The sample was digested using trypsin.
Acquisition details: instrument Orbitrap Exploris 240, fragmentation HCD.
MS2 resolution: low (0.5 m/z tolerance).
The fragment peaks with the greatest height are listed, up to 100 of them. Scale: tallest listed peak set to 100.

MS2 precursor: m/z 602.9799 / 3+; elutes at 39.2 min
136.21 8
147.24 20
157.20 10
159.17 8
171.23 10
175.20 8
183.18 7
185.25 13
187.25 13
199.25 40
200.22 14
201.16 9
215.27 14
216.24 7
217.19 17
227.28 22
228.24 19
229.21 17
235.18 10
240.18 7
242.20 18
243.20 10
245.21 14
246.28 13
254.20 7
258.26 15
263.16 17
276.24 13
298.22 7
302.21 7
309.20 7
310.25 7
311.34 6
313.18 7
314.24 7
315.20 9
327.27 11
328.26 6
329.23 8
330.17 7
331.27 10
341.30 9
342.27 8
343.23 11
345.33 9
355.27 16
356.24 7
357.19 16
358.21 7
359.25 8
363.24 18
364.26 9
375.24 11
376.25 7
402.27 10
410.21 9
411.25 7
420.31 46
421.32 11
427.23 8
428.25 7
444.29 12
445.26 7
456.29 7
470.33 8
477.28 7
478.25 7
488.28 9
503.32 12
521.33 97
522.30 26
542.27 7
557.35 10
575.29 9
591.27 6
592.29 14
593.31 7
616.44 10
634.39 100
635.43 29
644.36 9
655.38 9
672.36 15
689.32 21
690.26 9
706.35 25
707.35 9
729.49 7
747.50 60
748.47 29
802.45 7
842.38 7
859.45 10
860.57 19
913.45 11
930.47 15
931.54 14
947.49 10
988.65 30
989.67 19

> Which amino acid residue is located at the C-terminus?
Lysine [K].

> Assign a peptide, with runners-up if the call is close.
  FDTNNNIGAIIITGSEK, probability 0.99

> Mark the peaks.
* 147.24 = y1
* 235.18 = a2
* 245.21 = b2-H2O
* 258.26 = y2-H2O
* 263.16 = b2
* 276.24 = y2
* 363.24 = y3
* 402.27 = y4-H2O
* 420.31 = y4
* 421.32 = y4 M+1
* 503.32 = y5-H2O
* 521.33 = y5
* 522.30 = y5 M+1
* 575.29 = b5-NH3
* 592.29 = b5
* 593.31 = b5 M+1
* 616.44 = y6-H2O
* 634.39 = y6
* 635.43 = y6 M+1
* 689.32 = b6-NH3
* 690.26 = b6-NH3 M+1
* 706.35 = b6
* 707.35 = b6 M+1
* 729.49 = y7-H2O
* 747.50 = y7
* 748.47 = y7 M+1
* 802.45 = b7-NH3
* 860.57 = y8
* 947.49 = b9
* 988.65 = y10
* 989.67 = y10 M+1

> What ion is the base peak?
Assignment for m/z 634.39: y6, i.e. the last 6 residues (ITGSEK), charge 1+.

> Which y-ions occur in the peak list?
y1, y2, y3, y4, y5, y6, y7, y8 and y10.

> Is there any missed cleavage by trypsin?
Missed cleavages: none.